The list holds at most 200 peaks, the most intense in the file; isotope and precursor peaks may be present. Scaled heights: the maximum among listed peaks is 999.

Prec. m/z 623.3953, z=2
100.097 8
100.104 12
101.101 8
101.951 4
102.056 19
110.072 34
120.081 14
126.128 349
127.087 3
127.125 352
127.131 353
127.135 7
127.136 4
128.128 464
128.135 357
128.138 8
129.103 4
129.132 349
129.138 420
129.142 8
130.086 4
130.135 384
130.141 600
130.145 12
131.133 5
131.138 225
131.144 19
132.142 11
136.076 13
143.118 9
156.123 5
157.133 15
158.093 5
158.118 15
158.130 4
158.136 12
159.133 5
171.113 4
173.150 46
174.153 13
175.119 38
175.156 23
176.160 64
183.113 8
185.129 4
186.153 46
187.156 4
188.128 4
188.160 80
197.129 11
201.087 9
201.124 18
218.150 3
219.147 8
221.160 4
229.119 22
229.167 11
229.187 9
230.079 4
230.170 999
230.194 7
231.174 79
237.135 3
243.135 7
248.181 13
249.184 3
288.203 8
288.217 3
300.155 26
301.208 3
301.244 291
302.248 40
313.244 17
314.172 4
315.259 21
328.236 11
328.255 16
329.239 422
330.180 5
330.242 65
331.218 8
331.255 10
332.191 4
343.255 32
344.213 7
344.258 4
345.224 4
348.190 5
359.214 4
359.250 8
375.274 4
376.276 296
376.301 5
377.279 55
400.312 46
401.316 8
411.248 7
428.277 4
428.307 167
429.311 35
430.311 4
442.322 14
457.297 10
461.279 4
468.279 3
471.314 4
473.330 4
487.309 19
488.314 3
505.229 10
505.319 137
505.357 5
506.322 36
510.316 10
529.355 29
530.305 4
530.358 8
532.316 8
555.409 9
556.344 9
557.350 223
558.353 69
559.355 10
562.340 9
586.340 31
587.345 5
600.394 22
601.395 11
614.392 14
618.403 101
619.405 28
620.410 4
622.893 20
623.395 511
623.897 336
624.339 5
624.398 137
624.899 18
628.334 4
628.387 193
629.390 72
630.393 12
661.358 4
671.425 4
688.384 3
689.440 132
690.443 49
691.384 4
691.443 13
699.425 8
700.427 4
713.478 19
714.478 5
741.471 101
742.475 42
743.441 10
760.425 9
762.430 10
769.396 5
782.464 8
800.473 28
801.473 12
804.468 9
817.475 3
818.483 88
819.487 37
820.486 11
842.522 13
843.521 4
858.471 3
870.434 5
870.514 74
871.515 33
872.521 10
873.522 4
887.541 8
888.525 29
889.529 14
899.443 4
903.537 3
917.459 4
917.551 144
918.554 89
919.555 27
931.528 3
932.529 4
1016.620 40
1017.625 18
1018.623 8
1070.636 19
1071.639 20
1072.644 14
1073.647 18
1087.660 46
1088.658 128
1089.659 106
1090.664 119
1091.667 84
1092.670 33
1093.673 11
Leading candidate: (+229.16)-LVLEGEK(+229.16)
Certainty: leaning
Lower-ranked matches: (+229.16)-VEAVLEK(+229.16), doubtful
Another sequence also explains some of the peaks.
Neutral mass: 1244.776 Da
Matched peaks (best match): 376.276: y1, 505.319: y2, 562.340: y3, 691.384: y4, 804.468: y5, 903.537: y6, 343.255: b1, 442.322: b2, 555.409: b3, 741.471: b5, 870.514: b6, 359.250: y1-NH3, 487.309: y2-H2O, 315.259: a1, 713.478: a5, 842.522: a6, 614.392: p-H2O++, 623.395: p++, 102.056: immonium E, 230.170: tag ion, 126.128: reporter, 127.125: reporter, 127.131: reporter, 127.135: reporter, 127.136: reporter, 128.128: reporter, 128.135: reporter, 128.138: reporter, 129.132: reporter, 129.138: reporter, 129.142: reporter, 130.135: reporter, 130.141: reporter, 130.145: reporter, 131.133: reporter, 131.138: reporter, 131.144: reporter, 132.142: reporter 13C, 231.174: tag ion 13C, 344.258: b1 13C, 377.279: y1 13C, 488.314: y2-H2O 13C, 506.322: y2 13C, 623.897: p++ 13C, 624.398: p++ 13C2, 624.899: p++ 13C3, 714.478: a5 13C, 742.475: b5 13C, 843.521: a6 13C
Another precursor seems to contribute: (+229.16)-NLELTAVEGSDVHVR [z=3] - 175.119: y1, 411.248: y3, 457.297: b2, 510.316: y4, 586.340: b3, 699.425: b4, 769.396: y7, 800.473: b5, 871.515: b6

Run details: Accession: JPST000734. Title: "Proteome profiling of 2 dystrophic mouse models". Sample: Mus musculus. The sample: strain: C57BL/6 background; material: tibialis anterior muscle; health: mixed: healthy and Duchenne muscular dystrophy models; time: 16 weeks of age; multiplexed genotypes: wild type, mdx, mdx52 (3 mice each); fraction: IEF fraction 57. Protease used: trypsin. Acquisition details: instrument Q Exactive, fragmentation HCD.